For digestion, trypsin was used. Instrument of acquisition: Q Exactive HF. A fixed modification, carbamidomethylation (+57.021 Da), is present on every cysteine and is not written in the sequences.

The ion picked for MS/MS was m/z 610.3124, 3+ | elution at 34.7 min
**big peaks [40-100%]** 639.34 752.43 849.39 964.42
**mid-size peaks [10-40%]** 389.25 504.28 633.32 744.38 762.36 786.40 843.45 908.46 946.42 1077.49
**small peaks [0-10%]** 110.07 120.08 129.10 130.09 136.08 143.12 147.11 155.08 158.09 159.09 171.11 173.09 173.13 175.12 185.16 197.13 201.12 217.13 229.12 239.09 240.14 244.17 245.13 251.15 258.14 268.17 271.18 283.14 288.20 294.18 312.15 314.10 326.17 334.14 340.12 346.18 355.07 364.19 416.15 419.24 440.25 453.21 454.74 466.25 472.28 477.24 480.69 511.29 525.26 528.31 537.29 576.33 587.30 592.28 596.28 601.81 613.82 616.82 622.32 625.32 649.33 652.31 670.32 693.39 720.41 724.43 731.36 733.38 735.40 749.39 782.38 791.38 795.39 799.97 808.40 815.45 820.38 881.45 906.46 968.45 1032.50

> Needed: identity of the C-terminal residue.
Arginine (R).

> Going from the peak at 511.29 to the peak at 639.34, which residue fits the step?
The residue matching the gap of 128.05 is glutamine (Q), residue mass 128.06.

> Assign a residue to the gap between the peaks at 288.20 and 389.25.
The gap is 101.05, which matches threonine (T), residue mass 101.05.

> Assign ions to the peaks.
175.12 -> y(1) +R; 288.20 -> y(2) +L; 389.25 -> y(3) +T; 504.28 -> y(4) +D; 633.32 -> y(5) +E; 762.36 -> y(6) +E; 849.39 -> y(7) +S; 964.42 -> y(8) +D; 1077.49 -> y(9) +L; 440.25 -> b(4); 511.29 -> b(5) +A; 639.34 -> b(6) +Q; 752.43 -> b(7) +L; 158.09 -> y(1)-NH3; 271.18 -> y(2)-NH3; 946.42 -> y(8)-H2O; 622.32 -> b(6)-NH3; 735.40 -> b(7)-NH3; 724.43 -> a(7); 171.11 -> int VA; 201.12 -> int LD-CO; 229.12 -> int LD; 312.15 -> int PDV

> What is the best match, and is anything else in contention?
  KPDVAQLLDSEEDTLR	firm, 99%

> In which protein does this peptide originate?
Glycosyl hydrolase family 13 catalytic domain-containing protein (PPAR00522_LOCUS14248, A0A7S0YJE6, Polytomella parva), residues 152 to 167.